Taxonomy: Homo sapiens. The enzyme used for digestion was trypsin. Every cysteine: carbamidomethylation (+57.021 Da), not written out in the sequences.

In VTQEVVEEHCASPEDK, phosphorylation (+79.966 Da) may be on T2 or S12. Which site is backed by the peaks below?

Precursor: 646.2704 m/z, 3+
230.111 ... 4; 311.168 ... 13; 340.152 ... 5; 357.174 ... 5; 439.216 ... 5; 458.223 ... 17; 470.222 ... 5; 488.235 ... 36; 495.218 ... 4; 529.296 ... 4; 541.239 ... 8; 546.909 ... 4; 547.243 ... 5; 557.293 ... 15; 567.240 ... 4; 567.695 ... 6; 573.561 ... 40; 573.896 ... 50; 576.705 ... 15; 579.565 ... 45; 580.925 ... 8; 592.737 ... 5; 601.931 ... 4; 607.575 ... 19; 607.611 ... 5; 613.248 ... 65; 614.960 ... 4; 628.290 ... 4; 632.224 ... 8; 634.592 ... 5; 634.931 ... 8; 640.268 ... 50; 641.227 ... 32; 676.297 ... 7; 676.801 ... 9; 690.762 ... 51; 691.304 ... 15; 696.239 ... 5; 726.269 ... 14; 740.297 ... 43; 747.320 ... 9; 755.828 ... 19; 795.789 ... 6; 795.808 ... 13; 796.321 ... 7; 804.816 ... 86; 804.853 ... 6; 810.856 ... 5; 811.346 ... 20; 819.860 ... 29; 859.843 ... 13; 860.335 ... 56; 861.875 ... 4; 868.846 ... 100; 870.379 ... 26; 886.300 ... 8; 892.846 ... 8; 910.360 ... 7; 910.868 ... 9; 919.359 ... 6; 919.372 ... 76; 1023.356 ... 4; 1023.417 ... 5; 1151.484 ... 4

It sits on S12: VTQEVVEEHCAS(ph)PEDK. Supporting ion data: y11++ at 690.762, y13++ at 804.816 and y14++ at 868.846. Fit: S12, not T2.

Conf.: 0.99
Fragment annotation: 230.111 = internal TQ, 311.168 = b3-H2O, 357.174 = internal QEV, 458.223 = b4, 470.222 = y4-H2O, 488.235 = y4, 495.218 = internal VEEH, 529.296 = a5, 557.293 = b5, 567.695 = y9-H2O++, 576.705 = y9++, 579.565 = y14+++, 613.248 = y15+++, 628.290 = y6-H3PO4, 632.224 = y10-H2O++, 640.268 = prec-H2O+++, 641.227 = y10++, 676.297 = b12-H3PO4++, 676.801 = b12-H3PO4++ isotope, 690.762 = y11++, 691.304 = y12-H3PO4++, 726.269 = y6, 740.297 = y12++, 755.828 = y13-H3PO4++, 795.808 = y13-H2O++, 804.816 = y13++, 819.860 = y14-H3PO4++, 859.843 = y14-H2O++, 860.335 = y14-NH3++, 868.846 = y14++, 870.379 = y15-H3PO4++, 886.300 = y7, 910.360 = y15-H2O++, 910.868 = y15-H2O++ isotope, 919.372 = y15++, 1023.356 = y8